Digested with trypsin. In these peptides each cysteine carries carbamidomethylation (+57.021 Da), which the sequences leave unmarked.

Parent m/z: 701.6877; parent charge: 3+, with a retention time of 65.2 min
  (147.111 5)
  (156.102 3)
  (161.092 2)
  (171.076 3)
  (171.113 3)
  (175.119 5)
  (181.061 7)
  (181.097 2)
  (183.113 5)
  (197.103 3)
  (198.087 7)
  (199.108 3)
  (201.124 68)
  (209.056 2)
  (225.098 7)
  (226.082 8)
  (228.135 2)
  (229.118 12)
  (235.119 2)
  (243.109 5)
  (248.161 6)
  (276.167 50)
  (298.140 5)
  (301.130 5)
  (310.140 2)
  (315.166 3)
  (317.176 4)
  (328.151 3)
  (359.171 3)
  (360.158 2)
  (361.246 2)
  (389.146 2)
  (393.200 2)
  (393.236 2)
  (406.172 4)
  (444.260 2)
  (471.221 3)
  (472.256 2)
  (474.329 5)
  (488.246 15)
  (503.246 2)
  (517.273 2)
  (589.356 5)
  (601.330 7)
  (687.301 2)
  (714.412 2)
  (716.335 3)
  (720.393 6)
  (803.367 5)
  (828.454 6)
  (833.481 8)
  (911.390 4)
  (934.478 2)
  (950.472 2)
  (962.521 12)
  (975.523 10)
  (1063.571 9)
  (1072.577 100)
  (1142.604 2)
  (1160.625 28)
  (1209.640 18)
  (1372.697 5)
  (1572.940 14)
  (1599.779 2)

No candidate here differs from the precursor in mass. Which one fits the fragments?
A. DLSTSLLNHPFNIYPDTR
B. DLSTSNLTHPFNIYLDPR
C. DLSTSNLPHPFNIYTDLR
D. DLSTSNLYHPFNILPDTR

The answer is DLSTSNLYHPFNILPDTR, option D. Count of matched b and y ions: 4 for A, 3 for B, 4 for C and 11 for D.

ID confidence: 0.99
Marked peaks: 175.119 -> y1+ | 201.124 -> a2+ | 228.135 -> int(NL) | 229.118 -> b2+ | 235.119 -> int(HP) | 276.167 -> y2+ | 298.140 -> b3-H2O+ | 301.130 -> int(YH) | 315.166 -> int(SNL) | 359.171 -> int(PFN) | 471.221 -> y4-NH3+ | 472.256 -> int(PFNI) | 488.246 -> y4+ | 601.330 -> y5+ | 714.412 -> y6+ | 828.454 -> y7+ | 975.523 -> y8+ | 1072.577 -> y9+ | 1209.640 -> y10+ | 1372.697 -> y11+